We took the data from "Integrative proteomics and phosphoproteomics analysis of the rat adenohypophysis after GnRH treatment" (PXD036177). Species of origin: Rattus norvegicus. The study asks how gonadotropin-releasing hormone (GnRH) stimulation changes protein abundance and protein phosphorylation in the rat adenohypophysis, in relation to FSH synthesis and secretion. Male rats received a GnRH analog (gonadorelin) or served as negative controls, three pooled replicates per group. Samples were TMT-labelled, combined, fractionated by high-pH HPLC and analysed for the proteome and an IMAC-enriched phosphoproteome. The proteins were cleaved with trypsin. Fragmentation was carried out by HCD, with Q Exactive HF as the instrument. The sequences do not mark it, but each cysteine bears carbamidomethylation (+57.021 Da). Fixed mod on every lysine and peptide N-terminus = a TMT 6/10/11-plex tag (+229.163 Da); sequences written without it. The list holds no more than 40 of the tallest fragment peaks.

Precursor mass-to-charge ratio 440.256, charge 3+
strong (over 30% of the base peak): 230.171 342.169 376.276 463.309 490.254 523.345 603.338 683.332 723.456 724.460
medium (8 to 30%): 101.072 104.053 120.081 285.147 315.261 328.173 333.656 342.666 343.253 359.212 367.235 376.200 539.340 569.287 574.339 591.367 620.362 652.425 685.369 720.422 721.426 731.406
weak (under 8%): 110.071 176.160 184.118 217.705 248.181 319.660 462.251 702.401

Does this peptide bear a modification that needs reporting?
Nope.

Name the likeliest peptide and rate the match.
HSDNLFK
Est. probability: 0.99

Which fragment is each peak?
110.07 = imm. H, 120.08 = imm. F, 184.12 = b_1^2+, 230.17 = whole tag, 285.15 = b_3^2+, 333.66 = b_4-NH3^2+, 342.17 = b_4^2+, 376.28 = y_1, 523.35 = y_2, 569.29 = b_3, 683.33 = b_4

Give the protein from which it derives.
Syndecan-2 (Sdc2, P34900), residues 135 to 141.

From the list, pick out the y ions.
y1 and y2.